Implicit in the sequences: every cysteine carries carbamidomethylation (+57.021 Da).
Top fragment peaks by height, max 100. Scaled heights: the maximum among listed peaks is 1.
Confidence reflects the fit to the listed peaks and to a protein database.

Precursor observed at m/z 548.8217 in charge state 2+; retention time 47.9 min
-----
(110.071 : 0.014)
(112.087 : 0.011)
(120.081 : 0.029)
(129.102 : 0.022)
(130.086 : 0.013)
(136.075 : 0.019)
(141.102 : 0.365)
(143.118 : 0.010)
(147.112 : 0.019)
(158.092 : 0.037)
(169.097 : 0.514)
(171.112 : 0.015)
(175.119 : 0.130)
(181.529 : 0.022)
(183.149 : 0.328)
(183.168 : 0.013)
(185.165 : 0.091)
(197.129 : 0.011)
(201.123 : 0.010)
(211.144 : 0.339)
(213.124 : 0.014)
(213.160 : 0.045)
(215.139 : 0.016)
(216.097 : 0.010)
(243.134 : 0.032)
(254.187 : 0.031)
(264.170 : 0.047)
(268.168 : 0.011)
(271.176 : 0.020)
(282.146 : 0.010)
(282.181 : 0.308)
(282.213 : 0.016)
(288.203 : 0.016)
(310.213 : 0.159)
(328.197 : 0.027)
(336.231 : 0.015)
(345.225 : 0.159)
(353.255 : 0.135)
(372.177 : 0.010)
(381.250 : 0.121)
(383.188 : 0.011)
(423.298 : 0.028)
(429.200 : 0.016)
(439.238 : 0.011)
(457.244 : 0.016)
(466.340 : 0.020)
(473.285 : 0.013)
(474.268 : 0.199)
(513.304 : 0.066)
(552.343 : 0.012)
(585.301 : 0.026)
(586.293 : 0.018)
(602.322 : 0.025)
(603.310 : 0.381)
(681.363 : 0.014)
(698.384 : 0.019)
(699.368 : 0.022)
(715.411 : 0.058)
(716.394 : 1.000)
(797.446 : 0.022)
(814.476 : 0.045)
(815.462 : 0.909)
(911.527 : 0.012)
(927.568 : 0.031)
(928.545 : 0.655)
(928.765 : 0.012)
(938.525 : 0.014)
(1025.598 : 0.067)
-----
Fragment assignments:
112.087  imm. R-17
141.102  a2
143.118  int GL-28
158.092  y1-17
169.097  b2
171.112  int GL
175.119  y1
183.149  int PL-28
185.165  int LV-28
211.144  int PL
213.160  int LV
215.139  int LE-28
243.134  int LE
254.187  a3
264.170  b3-18
271.176  y2-17
282.181  b3
288.203  y2
310.213  int PLV
328.197  y3-17
345.225  y3
353.255  a4
372.177  int LEQ(+0.98)
381.250  b4
423.298  int PLVL
429.200  int LEQ(+0.98)G
457.244  y4-17
474.268  y4
513.304  y9^2
552.343  int PLVLE
585.301  y5-18
603.310  y5
698.384  y6-18
699.368  y6-17
716.394  y6
797.446  y7-18
815.462  y7
911.527  y8-17
928.545  y8
1025.598  y9
First choice: APLVLEQ(+0.98)GLR
Assignment confidence: 99%
Molecular formula: C49H85N13O15
Explained intensity: 92%
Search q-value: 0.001
Protein: Hydroxymethylglutaryl-CoA synthase, mitochondrial (Hmgcs2, P54869)
Residues: 222-231
Observed mass: 1095.629 Da

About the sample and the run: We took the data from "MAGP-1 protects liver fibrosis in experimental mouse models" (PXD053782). Organism of origin: Mus musculus. Sample conditions: material: liver extracellular matrix scaffold; genotype: wild type (Mfap2+/+ littermate); treatment: carbon tetrachloride (CCl4) injection; time: 8 weeks of CCl4; extract: decellularized insoluble matrix, in-solution digest. Proteins were digested with trypsin. Tandem mass spectra were obtained on LTQ Orbitrap Elite by means of HCD fragmentation.